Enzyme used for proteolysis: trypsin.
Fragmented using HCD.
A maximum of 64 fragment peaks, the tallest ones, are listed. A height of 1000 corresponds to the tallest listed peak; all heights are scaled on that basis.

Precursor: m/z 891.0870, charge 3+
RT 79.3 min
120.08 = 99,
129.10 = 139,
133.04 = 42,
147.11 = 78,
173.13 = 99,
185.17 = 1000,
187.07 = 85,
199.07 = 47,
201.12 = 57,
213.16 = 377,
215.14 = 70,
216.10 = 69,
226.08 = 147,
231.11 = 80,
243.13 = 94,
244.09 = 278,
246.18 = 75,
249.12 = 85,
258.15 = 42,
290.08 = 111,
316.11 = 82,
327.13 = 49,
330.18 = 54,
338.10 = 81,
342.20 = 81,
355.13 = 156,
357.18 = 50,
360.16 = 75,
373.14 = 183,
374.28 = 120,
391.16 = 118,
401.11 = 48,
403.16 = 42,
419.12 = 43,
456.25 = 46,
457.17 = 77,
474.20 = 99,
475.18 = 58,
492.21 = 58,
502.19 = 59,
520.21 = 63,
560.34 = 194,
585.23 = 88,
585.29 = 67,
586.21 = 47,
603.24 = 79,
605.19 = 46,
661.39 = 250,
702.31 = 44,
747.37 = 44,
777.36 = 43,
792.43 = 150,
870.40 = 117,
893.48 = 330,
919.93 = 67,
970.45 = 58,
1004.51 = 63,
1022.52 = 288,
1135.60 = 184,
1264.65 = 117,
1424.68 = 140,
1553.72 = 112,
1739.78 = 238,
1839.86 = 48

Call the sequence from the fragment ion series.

Neutral precursor mass: 2670.239 Da, from m/z 891.0870 at charge 3+.

y series, C-terminal end first, starting from the mass of water plus a proton (19.018):
y1 147.11: +128.09 = K
y2 246.18: +99.07 = V
y3 374.28: +128.10 = K
y 560.34: +186.06 = a gap consistent with W, or A + D, or E + G
y 661.39: +101.05 = T
y 792.43: +131.04 = M
y 893.48: +101.05 = T
y 1022.52: +129.04 = E
y 1135.60: +113.08 = L/I
y 1264.65: +129.05 = E
y 1424.68: +160.03 = C(+57.02)
y 1553.72: +129.04 = E
y 1739.78: +186.06 = a gap consistent with W, or A + D, or E + G
From the end of the y ladder to the whole peptide (MH+): 931.47 = residues left unassigned

The b-ion series, read from the N-terminus, with a start of 1.007 (one proton):
b2 213.16: +212.15 = a gap consistent with L/I + V
b3 342.20: +129.04 = a mass that would fit E
b4 456.25: +114.05 = N
b5 585.29: +129.04 = E

Between the cleavages of b 585.29 and y 1739.78, by the precursor mass: 347.18 = residues left unassigned

Partial sequence: [gap 212.15][gap 129.04]NE[gap 347.18][gap 186.06]EC(cam)ELETMT[gap 186.06]KVK. Each L may be isoleucine.

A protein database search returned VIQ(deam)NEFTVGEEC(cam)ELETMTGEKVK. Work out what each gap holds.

The gap of 212.15 is VI, calculated 212.152.
The gap of 129.04 is Q(deam), calculated 129.043.
The gap of 347.18 is FTV, calculated 347.185.
The gap of 186.06 is GE, calculated 186.064.
The gap of 186.06 is GE, calculated 186.064.
The peptide's calculated mass is 2670.240 Da.

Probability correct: 0.90
Lower-ranked matches: VIQN(deam)EFTVGEEC(cam)ELETMTGEKVK - 0.10
Matched peaks, taking the likeliest candidate:
- immonium F, 120.08
- y1-H2O, 129.10
- immonium C(cam), 133.04
- y1, 147.11
- internal-TV-CO, 173.13
- a2, 185.17
- internal-GE, 187.07
- internal-TV, 201.12
- b2, 213.16
- internal-IQ(deam)-CO, 215.14
- internal-Q(deam)N-CO, 216.10
- internal-FT-H2O, 231.11
- internal-IQ(deam), 243.13
- internal-Q(deam)N, 244.09
- y2, 246.18
- internal-FT, 249.12
- internal-EK, 258.15
- internal-EC(cam), 290.08
- internal-GEE, 316.11
- b3, 342.20
- internal-Q(deam)NE-H2O, 355.13
- internal-IQ(deam)N, 357.18
- internal-Q(deam)NE, 373.14
- y3, 374.28
- internal-NEF, 391.16
- internal-EEC(cam)-H2O, 401.11
- internal-C(cam)EL, 403.16
- internal-EEC(cam), 419.12
- b4, 456.25
- internal-NEFT, 492.21
- internal-Q(deam)NEF, 520.21
- y5, 560.34
- b5, 585.29
- y6, 661.39
- y13^2+, 777.36
- y7, 792.43
- y15^2+, 870.40
- y8, 893.48
- y16^2+, 919.93
- y17^2+, 970.45
- y9-H2O, 1004.51
- y9, 1022.52
- y10, 1135.60
- y11, 1264.65
- y12, 1424.68
- y13, 1553.72
- y15, 1739.78